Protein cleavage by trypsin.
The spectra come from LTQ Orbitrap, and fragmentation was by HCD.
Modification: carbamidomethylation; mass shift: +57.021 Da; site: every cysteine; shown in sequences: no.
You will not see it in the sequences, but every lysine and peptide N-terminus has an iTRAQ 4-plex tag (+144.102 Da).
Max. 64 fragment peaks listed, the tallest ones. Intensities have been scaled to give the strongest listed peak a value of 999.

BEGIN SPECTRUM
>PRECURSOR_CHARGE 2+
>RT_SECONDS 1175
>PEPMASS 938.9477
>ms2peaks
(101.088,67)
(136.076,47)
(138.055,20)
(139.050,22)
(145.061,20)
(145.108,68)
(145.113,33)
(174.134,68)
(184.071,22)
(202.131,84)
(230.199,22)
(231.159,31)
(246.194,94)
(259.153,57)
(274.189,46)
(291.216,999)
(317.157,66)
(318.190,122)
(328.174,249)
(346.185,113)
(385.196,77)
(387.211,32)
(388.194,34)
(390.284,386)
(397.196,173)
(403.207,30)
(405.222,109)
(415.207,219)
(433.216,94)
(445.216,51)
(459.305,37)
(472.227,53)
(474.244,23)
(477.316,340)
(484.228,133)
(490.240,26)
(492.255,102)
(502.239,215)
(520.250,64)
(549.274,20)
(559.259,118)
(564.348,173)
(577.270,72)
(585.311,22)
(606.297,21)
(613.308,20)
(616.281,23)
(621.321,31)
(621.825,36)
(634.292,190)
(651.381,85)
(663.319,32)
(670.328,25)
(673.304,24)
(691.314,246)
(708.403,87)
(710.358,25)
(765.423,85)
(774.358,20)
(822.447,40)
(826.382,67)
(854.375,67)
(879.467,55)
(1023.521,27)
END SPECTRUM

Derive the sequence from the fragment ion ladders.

Precursor at m/z 938.9477 and 2+, hence neutral mass 1875.881 Da.

In the y series, reading runs from the C-terminus and begins at water plus a proton (19.018):
y1 291.216: +272.198 = K(+144.10)
y2 390.284: +99.068 = V
y3 477.316: +87.032 = S
y4 564.348: +87.032 = S
y5 651.381: +87.033 = S
y6 708.403: +57.022 = G
y7 765.423: +57.020 = G
y8 822.447: +57.024 = G
y9 879.467: +57.020 = G
y11 1023.521: +144.054 = tentatively G + S, order unknown
Delta mass, final y ion to intact peptide (MH+): 853.37 = residues not identified by this step

Reading from the N-terminal end, the b series starts at a proton (1.007):
b1 202.131: +201.124 = G with the terminal +144.10
b2 259.153: +57.022 = G
b3 346.185: +87.032 = S
b4 433.216: +87.031 = S
b5 520.250: +87.034 = S
b6 577.270: +57.020 = G
b7 634.292: +57.022 = G
b8 691.314: +57.022 = G
b9 854.375: +163.061 = Y

What the steps support is GGSSSGGGY{144.054}GGGGSSSVK; they leave the rest open.

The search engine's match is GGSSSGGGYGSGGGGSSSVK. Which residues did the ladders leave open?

Gap 144.054 -> GS (144.053)
The whole peptide comes to 1875.880 Da, against 1875.881 measured.

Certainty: 99%
Identified fragments: 291.216 [y1], 390.284 [y2], 477.316 [y3], 328.174 [b3-H2O], 691.314 [b8], 415.207 [b4-H2O], 502.239 [b5-H2O], 634.292 [b7], 564.348 [y4], 318.190 [a3], 559.259 [b6-H2O], 346.185 [b3], 405.222 [a4], 492.255 [a5], 433.216 [b4], 708.403 [y6], 651.381 [y5], 765.423 [y7], 202.131 [b1], 577.270 [b6], 174.134 [a1], 145.108 [whole tag], 826.382 [a9], 854.375 [b9], 520.250 [b5], 259.153 [b2], 879.467 [y9], 136.076 [immonium Y], 274.189 [y1-NH3], 822.447 [y8], 459.305 [y3-H2O], 663.319 [a8], 231.159 [a2], 1023.521 [y11], 670.328 [y15-H2O²⁺], 673.304 [b8-H2O], 616.281 [b7-H2O], 606.297 [a7], 549.274 [a6], 145.061 [internal GS]